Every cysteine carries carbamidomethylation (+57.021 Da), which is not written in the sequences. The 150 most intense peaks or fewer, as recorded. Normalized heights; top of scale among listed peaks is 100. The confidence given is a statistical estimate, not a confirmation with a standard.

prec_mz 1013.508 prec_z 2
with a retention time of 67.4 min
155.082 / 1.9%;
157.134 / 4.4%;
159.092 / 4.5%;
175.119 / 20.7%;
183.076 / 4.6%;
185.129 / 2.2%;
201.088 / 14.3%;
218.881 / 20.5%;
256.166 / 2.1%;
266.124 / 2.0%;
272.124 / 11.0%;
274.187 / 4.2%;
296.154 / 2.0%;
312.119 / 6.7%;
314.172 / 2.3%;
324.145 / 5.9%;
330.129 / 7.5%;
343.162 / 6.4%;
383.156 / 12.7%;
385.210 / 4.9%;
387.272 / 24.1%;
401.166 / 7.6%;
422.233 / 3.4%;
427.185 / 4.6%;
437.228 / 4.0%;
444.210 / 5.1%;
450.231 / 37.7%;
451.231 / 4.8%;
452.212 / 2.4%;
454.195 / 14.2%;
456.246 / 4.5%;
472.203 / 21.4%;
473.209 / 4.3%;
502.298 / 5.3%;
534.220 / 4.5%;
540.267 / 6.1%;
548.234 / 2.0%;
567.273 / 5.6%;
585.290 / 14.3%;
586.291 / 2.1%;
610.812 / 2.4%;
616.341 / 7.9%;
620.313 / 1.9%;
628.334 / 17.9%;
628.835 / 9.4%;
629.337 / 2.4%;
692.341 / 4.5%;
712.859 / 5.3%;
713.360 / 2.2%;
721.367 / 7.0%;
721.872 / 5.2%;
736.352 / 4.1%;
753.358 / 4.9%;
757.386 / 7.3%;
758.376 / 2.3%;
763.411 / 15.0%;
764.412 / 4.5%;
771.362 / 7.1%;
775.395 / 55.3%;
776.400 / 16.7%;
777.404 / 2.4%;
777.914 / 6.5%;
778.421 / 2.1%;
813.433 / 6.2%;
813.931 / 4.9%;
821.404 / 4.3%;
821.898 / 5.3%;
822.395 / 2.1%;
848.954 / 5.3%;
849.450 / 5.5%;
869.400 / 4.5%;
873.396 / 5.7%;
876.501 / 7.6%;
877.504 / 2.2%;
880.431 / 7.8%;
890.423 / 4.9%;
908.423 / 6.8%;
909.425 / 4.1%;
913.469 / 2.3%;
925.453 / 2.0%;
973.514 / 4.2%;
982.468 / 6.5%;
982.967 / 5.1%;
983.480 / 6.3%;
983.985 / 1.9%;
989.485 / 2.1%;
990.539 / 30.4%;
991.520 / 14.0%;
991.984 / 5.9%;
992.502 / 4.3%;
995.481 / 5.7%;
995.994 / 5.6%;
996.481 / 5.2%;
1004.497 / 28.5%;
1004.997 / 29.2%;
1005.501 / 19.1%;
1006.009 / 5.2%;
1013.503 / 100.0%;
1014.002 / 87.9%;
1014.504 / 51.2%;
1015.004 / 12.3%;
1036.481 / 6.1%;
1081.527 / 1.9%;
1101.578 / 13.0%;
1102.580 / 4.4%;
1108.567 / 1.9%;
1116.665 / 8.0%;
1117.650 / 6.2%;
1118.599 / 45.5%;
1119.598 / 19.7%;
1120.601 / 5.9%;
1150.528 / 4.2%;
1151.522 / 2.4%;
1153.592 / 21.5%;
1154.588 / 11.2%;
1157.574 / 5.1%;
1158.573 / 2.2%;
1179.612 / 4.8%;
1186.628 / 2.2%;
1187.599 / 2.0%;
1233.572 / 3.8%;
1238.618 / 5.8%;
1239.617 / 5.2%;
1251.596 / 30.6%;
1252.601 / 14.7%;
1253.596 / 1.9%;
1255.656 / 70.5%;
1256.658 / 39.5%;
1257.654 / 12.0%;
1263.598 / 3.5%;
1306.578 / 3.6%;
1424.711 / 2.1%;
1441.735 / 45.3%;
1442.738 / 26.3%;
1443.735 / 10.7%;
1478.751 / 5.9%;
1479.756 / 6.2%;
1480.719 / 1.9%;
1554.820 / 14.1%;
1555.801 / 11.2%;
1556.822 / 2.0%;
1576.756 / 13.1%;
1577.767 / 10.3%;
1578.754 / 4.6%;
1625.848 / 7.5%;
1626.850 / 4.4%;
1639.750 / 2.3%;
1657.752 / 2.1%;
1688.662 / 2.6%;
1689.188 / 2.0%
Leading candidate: EAEAALWHQNLFNDLVR - firm
PTMs: none | Theoretical neutral mass: 2025.0068 Da | Share of listed intensity explained: 54% | Protein's organism: Drosophila melanogaster | Residues whose order the peaks leave open: E1-A2
Matched peaks:
y1 175.12
y2 274.19
y3 387.27
y4 502.30
y5 616.34
y6 763.41
y7 876.50
y8 990.54
y9 1118.60
y10 1255.66
y10(2+) 628.33
y11 1441.74
y11(2+) 721.37
y12 1554.82
y12(2+) 777.91
y13 1625.85
y13(2+) 813.43
y14(2+) 848.95
y15(2+) 913.47
b2 201.09
b3 330.13
b4 401.17
b5 472.20
b6 585.29
b7 771.36
b8 908.42
b9 1036.48
b10 1150.53
b11 1263.60
b14 1639.75
y8-NH3 973.51
y9-NH3 1101.58
y10-NH3 1238.62
y11-NH3 1424.71
y11-NH3(2+) 712.86
b2-H2O 183.08
b3-H2O 312.12
b4-H2O 383.16
b5-H2O 454.20
b6-H2O 567.27
b7-H2O 753.36
b8-H2O 890.42
a5 444.21
a8 880.43
precursor-H2O(2+) 1004.50
internal AL-CO 157.13
internal AL 185.13
internal AAL 256.17
internal HQ 266.12
internal AEA 272.12
internal WH 324.15
internal NDL 343.16
internal EAAL 385.21
internal LWH 437.23
W immonium 159.09
b5 M+1 473.21
b6 M+1 586.29
y10(2+) M+1 628.84
y10(2+) M+2 629.34
y11-NH3(2+) M+1 713.36
y11(2+) M+1 721.87
y6 M+1 764.41
y12(2+) M+1 778.42
y13(2+) M+1 813.93
y14(2+) M+1 849.45
y7 M+1 877.50
b8 M+1 909.43
precursor-H2O(2+) M+1 1005.00
precursor-H2O(2+) M+2 1005.50
precursor-H2O(2+) M+3 1006.01
y9-NH3 M+1 1102.58
y9 M+1 1119.60
y9 M+2 1120.60
b10 M+1 1151.52
y10-NH3 M+1 1239.62
y10 M+1 1256.66
y10 M+2 1257.65
y11 M+1 1442.74
y11 M+2 1443.74
y13 M+1 1626.85

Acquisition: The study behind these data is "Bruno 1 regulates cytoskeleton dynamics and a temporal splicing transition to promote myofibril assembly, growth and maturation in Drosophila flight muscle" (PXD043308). Biological source: Drosophila melanogaster. The protease here was trypsin. Data were collected with HCD fragmentation on Q Exactive HF.